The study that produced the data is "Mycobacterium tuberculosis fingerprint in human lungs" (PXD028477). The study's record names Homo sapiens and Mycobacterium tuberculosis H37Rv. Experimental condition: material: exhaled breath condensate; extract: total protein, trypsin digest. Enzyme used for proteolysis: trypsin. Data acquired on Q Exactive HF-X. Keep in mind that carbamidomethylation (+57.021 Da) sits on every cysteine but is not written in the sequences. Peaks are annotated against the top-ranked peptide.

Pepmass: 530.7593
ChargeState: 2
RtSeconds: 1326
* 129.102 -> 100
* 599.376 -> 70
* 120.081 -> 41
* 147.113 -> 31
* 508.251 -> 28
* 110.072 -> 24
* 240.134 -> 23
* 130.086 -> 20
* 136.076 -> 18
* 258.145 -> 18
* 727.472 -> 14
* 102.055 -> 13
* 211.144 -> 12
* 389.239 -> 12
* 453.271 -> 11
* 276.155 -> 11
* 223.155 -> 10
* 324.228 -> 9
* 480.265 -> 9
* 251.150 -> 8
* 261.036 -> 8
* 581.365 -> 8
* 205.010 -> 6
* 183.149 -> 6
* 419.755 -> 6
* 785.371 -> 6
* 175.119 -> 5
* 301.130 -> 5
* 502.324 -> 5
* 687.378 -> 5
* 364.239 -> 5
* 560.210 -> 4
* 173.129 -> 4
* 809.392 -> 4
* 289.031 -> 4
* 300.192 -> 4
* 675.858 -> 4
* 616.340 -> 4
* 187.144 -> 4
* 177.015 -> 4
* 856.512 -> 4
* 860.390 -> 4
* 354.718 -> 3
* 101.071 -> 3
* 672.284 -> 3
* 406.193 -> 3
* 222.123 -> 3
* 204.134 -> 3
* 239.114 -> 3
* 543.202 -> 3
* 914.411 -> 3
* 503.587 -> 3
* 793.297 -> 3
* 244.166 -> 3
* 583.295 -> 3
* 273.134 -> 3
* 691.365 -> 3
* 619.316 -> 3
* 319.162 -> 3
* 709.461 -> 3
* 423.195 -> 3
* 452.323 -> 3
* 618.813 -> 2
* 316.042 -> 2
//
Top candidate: no reliable match
Observed mass: 1059.504 Da